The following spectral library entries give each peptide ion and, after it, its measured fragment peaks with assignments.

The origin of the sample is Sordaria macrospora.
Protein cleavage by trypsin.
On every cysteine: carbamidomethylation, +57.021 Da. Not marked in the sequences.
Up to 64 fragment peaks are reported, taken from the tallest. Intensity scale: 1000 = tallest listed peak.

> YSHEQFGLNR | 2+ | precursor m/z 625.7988
    [110.071,472] (imm(H))
    [120.081,96] (imm(F))
    [129.102,74]
    [136.076,128] (imm(Y))
    [138.066,29]
    [147.113,27]
    [175.119,121] (y1)
    [176.107,48]
    [178.086,25]
    [221.128,45]
    [223.106,63] (a2)
    [225.099,135] (internal SH)
    [239.114,63] (internal HE-CO)
    [242.149,30]
    [249.098,62] (internal HE-H2O)
    [251.102,28] (b2)
    [267.108,186] (internal HE)
    [272.135,25] (y2-NH3)
    [289.161,58] (y2)
    [294.181,31]
    [326.160,39]
    [340.140,35]
    [352.140,87]
    [354.140,55] (internal SHE)
    [370.149,168] (b3-H2O)
    [377.153,42]
    [382.136,19]
    [388.162,211] (b3)
    [395.168,40] (internal HEQ)
    [402.246,20] (y3)
    [459.266,245] (y4)
    [482.195,18] (internal SHEQ)
    [489.206,42] (a4)
    [491.747,33] (y8-H2O++)
    [492.237,45] (y8-NH3++)
    [500.750,984] (y8++)
    [517.204,111] (b4)
    [534.233,36]
    [535.262,54] (y9-H2O++)
    [535.752,24] (y9-NH3++)
    [544.267,295] (y9++)
    [593.272,18]
    [599.269,42]
    [606.337,383] (y5)
    [607.788,20]
    [608.278,76]
    [645.257,54] (b5)
    [716.388,61]
    [717.369,96] (y6-NH3)
    [734.393,702] (y6)
    [792.326,18] (b6)
    [798.354,52]
    [825.412,44]
    [828.394,24]
    [845.423,76] (y7-H2O)
    [846.414,67] (y7-NH3)
    [863.432,1000] (y7)
    [938.425,42]
    [964.470,75]
    [1000.500,133] (y8)
    [1002.408,38]
    [1009.537,47]
    [1087.521,35] (y9)
    [1232.576,221]
Assignment confidence: high